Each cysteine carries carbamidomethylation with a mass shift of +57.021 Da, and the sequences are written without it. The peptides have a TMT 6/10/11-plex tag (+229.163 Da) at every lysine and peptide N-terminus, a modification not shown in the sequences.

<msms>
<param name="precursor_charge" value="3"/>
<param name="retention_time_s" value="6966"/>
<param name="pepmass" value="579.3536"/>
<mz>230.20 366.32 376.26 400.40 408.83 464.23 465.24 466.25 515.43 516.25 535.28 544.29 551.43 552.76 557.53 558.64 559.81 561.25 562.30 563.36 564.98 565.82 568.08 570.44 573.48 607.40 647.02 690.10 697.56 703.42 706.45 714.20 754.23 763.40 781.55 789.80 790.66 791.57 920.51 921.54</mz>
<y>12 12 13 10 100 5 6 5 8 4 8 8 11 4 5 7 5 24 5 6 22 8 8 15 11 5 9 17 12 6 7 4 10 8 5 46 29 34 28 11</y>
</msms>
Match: TIYVVDNGLRK - 0.99
Molecular formula: C73[13C]8H136N18[15N]2O21 | Calculated mass: 1735.0398 Da | Mass error: -0.5 ppm | Matched intensity: 36% | Bonds covered: 6 of 10 | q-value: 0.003 | Organism: Mus musculus | Measured neutral mass: 1735.039 Da | Order not shown by the fragments: V5-D6, N7-R10
Peak identities:
376.26,y1
408.83,y5++
515.43,y2-NH3
573.48,precursor-H2O+++
607.40,b3
647.02,y9++
703.42,y10++
706.45,b4
920.51,b6
921.54,b6 isotope

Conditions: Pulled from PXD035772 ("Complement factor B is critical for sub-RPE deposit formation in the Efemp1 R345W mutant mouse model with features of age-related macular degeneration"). Source species: Mus musculus. The proteins were cleaved with trypsin. Instrument used: Orbitrap Fusion Lumos. Fragmentation used: CID. Fragment m/z values are accurate only to about 0.5.